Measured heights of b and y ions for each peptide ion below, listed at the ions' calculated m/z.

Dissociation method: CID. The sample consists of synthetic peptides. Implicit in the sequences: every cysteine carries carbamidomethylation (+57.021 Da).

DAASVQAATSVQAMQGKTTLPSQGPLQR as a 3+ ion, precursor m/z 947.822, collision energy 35
[1199.629, 100] <y23^2>, [882.479, 97] <y8>, [1200.585, 93] <b13>, [1100.081, 78] <y21^2>, [1135.600, 66] <y22^2>,
[1136.566, 51] <b23^2>, [1014.039, 43] <y19^2>, [980.494, 34] <b20^2>, [920.989, 33] <y17^2>, [970.523, 26] <y18^2>,
[1249.163, 22] <y24^2>, [691.891, 19] <y13^2>, [1064.563, 19] <y20^2>, [441.743, 13] <y8^2>, [995.563, 13] <y9>,
[856.959, 12] <y16^2>, [923.952, 12] <b19^2>, [570.336, 11] <y5>, [643.305, 11] <b7>, [755.920, 11] <y14^2>,
[815.389, 10] <b9>, [822.904, 10] <b17^2>, [698.394, 9] <y6>, [902.421, 9] <b10>, [821.441, 8] <y15^2>,
[1001.490, 8] <b11>, [572.267, 7] <b6>, [714.342, 7] <b8>, [1292.679, 7] <y25^2>, [444.209, 6] <b5>,
[663.380, 6] <y12^2>, [1197.659, 6] <y11>, [513.314, 5] <y4>, [599.333, 5] <y11^2>, [785.426, 5] <y7>,
[1096.611, 5] <y10>, [498.285, 4] <y9^2>, [873.428, 4] <b18^2>, [1459.685, 4] <b15>, [1959.980, 4] <b20>,
[1072.536, 3] <b22^2>, [1129.548, 3] <b12>, [1328.198, 3] <y26^2>, [345.140, 2] <b4>, [1325.754, 2] <y12>,
[1331.626, 2] <b14>, [548.809, 1] <y10^2>, [1029.020, 1] <b21^2>

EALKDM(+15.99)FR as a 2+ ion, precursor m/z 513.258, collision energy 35
[584.250, 100] <y4>, [413.218, 92] <y6^2>, [448.737, 85] <y7^2>, [469.223, 75] <y3>, [712.345, 58] <y5>,
[557.293, 39] <b5>, [356.676, 29] <y5^2>, [201.087, 19] <b2>, [175.119, 17] <y1>, [825.429, 15] <y6>,
[314.171, 12] <b3>, [442.266, 12] <b4>, [704.328, 12] <b6>, [851.397, 12] <b7>, [322.187, 10] <y2>,
[426.202, 8] <b7^2>, [896.466, 8] <y7>, [352.668, 5] <b6^2>, [279.150, 2] <b5^2>, [292.628, 2] <y4^2>

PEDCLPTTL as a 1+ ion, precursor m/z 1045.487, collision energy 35
[615.244, 100] <b5>, [914.392, 37] <b8>, [342.130, 30] <b3>, [431.250, 20] <y4>, [502.160, 11] <b4>,
[813.345, 11] <b7>, [712.297, 8] <b6>, [544.334, 6] <y5>, [704.365, 3] <y6>, [819.392, 1] <y7>

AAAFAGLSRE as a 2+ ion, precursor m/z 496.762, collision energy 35
[561.299, 100] <y5>, [632.336, 69] <y6>, [845.463, 62] <b9>, [432.224, 60] <b5>, [391.194, 50] <y3>,
[423.235, 50] <b9^2>, [602.330, 37] <b7>, [504.278, 27] <y4>, [779.405, 26] <y7>, [361.187, 25] <b4>,
[304.162, 21] <y2>, [425.725, 17] <y8^2>, [850.442, 16] <y8>, [689.362, 15] <b8>, [214.119, 11] <b3>,
[148.060, 7] <y1>, [390.206, 6] <y7^2>, [461.243, 5] <y9^2>, [489.246, 5] <b6>, [143.081, 2] <b2>

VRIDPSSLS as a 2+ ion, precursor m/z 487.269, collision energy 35
[434.748, 100] <b8^2>, [755.405, 27] <b7>, [868.489, 8] <b8>, [219.134, 6] <y2>, [369.261, 5] <b3>,
[668.373, 5] <b6>, [378.206, 4] <b7^2>, [256.177, 1] <b2>, [437.735, 1] <y8^2>

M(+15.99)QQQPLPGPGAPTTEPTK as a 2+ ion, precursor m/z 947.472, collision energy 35
[1152.589, 100] <y12>, [1362.726, 56] <y14>, [742.355, 36] <b6>, [532.218, 20] <b4>, [773.404, 20] <y7>,
[1121.541, 16] <b11>, [1549.732, 13] <b15>, [998.515, 9] <y10>, [404.160, 6] <b3>, [896.429, 6] <b8>,
[345.213, 5] <y3>, [809.925, 4] <y16^2>, [1055.537, 4] <y11>, [681.867, 3] <y14^2>, [1265.674, 3] <y13>,
[1490.785, 3] <y15>, [276.101, 2] <b2>, [474.256, 2] <y4>, [575.304, 2] <y5>, [576.798, 2] <y12^2>,
[839.408, 2] <b7>, [844.441, 2] <y8>, [1319.641, 2] <b13>, [1420.689, 2] <b14>, [745.896, 1] <y15^2>,
[901.463, 1] <y9>, [1050.504, 1] <b10>, [1618.844, 1] <y16>

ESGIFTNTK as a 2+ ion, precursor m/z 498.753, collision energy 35
[610.320, 100] <y5>, [463.251, 32] <y4>, [362.203, 7] <y3>, [387.187, 5] <b4>, [780.425, 4] <y7>,
[248.160, 2] <y2>, [390.716, 2] <y7^2>, [434.232, 2] <y8^2>, [534.256, 1] <b5>

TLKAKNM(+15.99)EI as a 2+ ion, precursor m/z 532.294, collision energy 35
[425.229, 100] <y7^2>, [721.355, 50] <y6>, [849.450, 34] <y7>, [522.223, 30] <y4>, [466.747, 24] <b8^2>,
[414.271, 16] <b4>, [650.318, 14] <y5>, [215.139, 9] <b2>, [481.771, 9] <y8^2>, [408.180, 5] <y3>,
[343.234, 4] <b3>, [542.366, 4] <b5>, [803.444, 4] <b7>, [656.409, 3] <b6>, [328.708, 1] <b6^2>,
[402.226, 1] <b7^2>

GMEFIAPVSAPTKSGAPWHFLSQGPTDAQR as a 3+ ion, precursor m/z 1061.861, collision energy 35
[1268.141, 100] <y24^2>, [1303.659, 44] <y25^2>, [1091.045, 11] <y20^2>, [1170.080, 10] <y22^2>, [1360.201, 8] <y26^2>,
[845.423, 7] <b8>, [959.454, 7] <y9>, [1219.607, 7] <y11>, [820.402, 6] <y14^2>, [1220.609, 6] <b23^2>,
[1113.064, 5] <b21^2>, [1126.564, 5] <y21^2>, [374.215, 4] <y3>, [744.363, 4] <y7>, [1405.684, 4] <b27^2>,
[578.264, 3] <b5>, [649.301, 3] <b6>, [982.988, 3] <b19^2>, [1003.492, 3] <b10>, [1072.538, 3] <y10>,
[1433.735, 3] <y27^2>, [465.180, 2] <b4>, [678.836, 2] <y12^2>, [687.342, 2] <y6>, [821.419, 2] <b17^2>,
[855.921, 2] <y15^2>, [872.422, 2] <y8>, [884.432, 2] <y16^2>, [927.948, 2] <y17^2>, [1042.519, 2] <y19^2>,
[1249.120, 2] <b24^2>, [1356.666, 2] <y12>, [1544.778, 2] <b16>, [1639.798, 2] <y14>, [536.773, 1] <y10^2>,
[914.459, 1] <b18^2>, [932.455, 1] <b9>

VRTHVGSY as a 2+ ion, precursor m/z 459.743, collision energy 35
[494.283, 100] <b4>, [593.352, 99] <b5>, [369.206, 91] <b7^2>, [326.135, 56] <y3>, [182.081, 48] <y1>,
[650.373, 35] <b6>, [269.113, 31] <y2>, [425.203, 29] <y4>, [297.180, 16] <b5^2>, [663.310, 11] <y6>,
[737.405, 9] <b7>, [256.177, 8] <b2>, [410.209, 5] <y7^2>, [247.645, 4] <b4^2>, [357.224, 4] <b3>,
[562.262, 4] <y5>